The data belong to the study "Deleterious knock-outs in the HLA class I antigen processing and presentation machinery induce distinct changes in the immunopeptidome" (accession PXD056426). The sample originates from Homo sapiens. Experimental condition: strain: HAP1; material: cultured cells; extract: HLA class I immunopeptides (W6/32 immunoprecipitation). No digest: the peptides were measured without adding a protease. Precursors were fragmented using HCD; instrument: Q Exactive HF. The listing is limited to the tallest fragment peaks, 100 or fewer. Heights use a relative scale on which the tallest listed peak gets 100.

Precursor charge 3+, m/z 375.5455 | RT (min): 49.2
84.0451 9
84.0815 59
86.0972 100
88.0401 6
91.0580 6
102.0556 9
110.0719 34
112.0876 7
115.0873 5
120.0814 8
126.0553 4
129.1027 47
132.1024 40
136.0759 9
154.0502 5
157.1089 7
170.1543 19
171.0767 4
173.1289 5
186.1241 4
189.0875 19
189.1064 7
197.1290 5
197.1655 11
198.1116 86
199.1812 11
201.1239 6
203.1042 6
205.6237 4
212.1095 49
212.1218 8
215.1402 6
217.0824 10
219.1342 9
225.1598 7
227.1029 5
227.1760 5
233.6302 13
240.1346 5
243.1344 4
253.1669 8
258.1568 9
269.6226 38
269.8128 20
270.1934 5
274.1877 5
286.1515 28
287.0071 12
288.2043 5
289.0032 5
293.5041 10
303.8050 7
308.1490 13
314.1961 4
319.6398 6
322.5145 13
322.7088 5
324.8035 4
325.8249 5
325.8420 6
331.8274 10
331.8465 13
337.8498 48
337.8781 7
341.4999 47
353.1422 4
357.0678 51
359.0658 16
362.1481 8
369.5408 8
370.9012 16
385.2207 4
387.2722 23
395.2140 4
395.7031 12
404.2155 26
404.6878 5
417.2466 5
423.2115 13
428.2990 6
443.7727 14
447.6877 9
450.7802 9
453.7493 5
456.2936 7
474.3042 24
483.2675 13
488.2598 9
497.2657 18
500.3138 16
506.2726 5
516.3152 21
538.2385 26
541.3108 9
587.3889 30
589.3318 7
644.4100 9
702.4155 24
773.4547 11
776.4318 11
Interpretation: REHDIRVSL (confidence 99%)
PTMs: none | Chemical formula: C47H81N17O15 | Share of listed intensity explained: 38% | Bonds covered: 7 of 8 | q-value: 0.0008 | From protein: Intermembrane lipid transfer protein VPS13D (VPS13D, Q5THJ4) | Position in protein: 1961-1969 | Taxon: Homo sapiens
Identified fragments: 84.0451 -> immonium E-H2O | 86.0972 -> immonium L/I | 88.0401 -> immonium D | 102.0556 -> immonium E | 110.0719 -> immonium H | 112.0876 -> immonium R-NH3 | 132.1024 -> y1 | 201.1239 -> y2-H2O | 203.1042 -> b3-H2O^2 | 212.1095 -> b3^2 | 219.1342 -> y2 | 258.1568 -> a2 | 269.6226 -> b4^2 | 286.1515 -> b2 | 369.5408 -> precursor-H2O^3 | 385.2207 -> internal DIR | 395.2140 -> a3 | 395.7031 -> b6-NH3^2 | 404.2155 -> b6^2 | 423.2115 -> b3 | 453.7493 -> b7^2 | 456.2936 -> y4-H2O | 474.3042 -> y4 | 488.2598 -> b8-H2O^2 | 497.2657 -> b8^2 | 538.2385 -> b4 | 587.3889 -> y5 | 702.4155 -> y6